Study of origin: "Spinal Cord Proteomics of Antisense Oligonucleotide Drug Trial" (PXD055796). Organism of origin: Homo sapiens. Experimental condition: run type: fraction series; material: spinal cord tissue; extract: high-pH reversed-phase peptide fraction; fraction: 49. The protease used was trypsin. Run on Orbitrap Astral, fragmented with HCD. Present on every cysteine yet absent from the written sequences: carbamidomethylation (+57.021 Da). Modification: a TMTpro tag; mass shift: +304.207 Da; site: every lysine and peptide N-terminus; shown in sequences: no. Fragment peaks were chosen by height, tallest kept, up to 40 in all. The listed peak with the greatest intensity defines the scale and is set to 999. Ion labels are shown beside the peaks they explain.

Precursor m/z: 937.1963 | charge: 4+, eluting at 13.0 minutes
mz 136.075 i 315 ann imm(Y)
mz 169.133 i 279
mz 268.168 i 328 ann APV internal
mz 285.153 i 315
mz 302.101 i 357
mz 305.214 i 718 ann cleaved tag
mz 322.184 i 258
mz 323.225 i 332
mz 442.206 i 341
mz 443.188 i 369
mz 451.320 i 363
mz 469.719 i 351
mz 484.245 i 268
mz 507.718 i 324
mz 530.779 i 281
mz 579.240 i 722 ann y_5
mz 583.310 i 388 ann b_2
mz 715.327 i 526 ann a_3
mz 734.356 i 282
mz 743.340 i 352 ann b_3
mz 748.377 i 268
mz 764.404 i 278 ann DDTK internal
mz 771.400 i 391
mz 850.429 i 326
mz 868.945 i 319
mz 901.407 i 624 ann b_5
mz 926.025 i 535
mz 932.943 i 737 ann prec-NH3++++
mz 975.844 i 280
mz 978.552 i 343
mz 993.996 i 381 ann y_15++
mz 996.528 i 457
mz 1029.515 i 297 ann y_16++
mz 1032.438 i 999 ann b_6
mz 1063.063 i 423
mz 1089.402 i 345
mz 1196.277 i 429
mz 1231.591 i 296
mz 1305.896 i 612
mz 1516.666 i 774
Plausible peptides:
1) DYCGTMIIDGEEAPVAYTLDDTKPEGNY - fairly high
Modified residues: only the fixed ones; Share of listed intensity explained: 40%; Protein: Amine oxidase [flavin-containing] B (MAOB, P27338); Location: 310-337; Measured neutral mass: 3744.756 Da